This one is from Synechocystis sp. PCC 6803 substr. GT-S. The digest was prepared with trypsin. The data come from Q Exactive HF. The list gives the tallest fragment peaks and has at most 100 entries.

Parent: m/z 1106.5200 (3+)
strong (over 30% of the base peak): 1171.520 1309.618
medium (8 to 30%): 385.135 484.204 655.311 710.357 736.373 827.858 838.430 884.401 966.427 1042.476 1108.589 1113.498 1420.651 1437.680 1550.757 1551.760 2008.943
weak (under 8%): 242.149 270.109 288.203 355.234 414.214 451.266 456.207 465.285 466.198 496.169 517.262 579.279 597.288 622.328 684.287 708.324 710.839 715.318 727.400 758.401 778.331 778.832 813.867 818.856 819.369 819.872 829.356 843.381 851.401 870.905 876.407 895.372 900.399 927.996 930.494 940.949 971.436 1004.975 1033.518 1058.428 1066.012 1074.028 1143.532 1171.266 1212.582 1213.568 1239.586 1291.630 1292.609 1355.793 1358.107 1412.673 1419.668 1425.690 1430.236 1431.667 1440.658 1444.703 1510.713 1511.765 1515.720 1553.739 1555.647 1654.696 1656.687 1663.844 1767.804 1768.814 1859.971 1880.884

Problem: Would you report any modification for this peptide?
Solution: None.

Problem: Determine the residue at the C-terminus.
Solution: It is arginine (R).

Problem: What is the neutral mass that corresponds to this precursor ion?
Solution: Neutral mass = 3 × (m/z − 1.00728) = 3316.538 Da.

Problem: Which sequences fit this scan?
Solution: IYHWDGAGAAEPGDDVLLQPVFDDNGNYIR [near certain, 99%]

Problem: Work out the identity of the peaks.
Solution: 1309.618 is y11, 1171.520 is b11, 655.311 is y11++, 385.135 is PGDD internal, 1113.498 is y9, 1437.680 is y12, 827.858 is b16++, 1420.651 is y12-NH3, 884.401 is b17++, 1551.760 is y13 13C, 2008.943 is b19, 1550.757 is y13, 966.427 is y8, 484.204 is PGDDV internal, 736.373 is y6, 1042.476 is b10, 851.401 is y7, 1768.814 is b17 13C, 971.436 is b9, 597.288 is PGDDVL internal, 1654.696 is b16, 1880.884 is b18, 778.832 is b15++ 13C, 778.331 is b15++, 1767.804 is b17, 843.381 is b7, 940.949 is b18++, 1074.028 is y19++, 1555.647 is b15, 1004.975 is b19++, 1419.668 is y12-H2O, 270.109 is PGD internal, 1663.844 is y14, 715.318 is b5, 242.149 is LQ internal, 818.856 is b16-H2O++, 414.214 is b3, 622.328 is y5, 355.234 is LLQ internal, 288.203 is y2, 900.399 is b8, 451.266 is y3

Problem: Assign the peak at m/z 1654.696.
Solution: At m/z 1654.696: b16, corresponding to the first 16 residues (IYHWDGAGAAEPGDDV), charge 1+.

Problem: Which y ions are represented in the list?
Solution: y2, y3, y5, y6, y7, y8, y9, y11, y12, y13, y14 and y19.

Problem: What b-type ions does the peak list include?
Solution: b3, b5, b7, b8, b9, b10, b11, b15, b16, b17, b18 and b19.

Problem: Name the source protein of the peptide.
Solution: Sll1338 protein (sll1338, P74534), residues 94 to 123.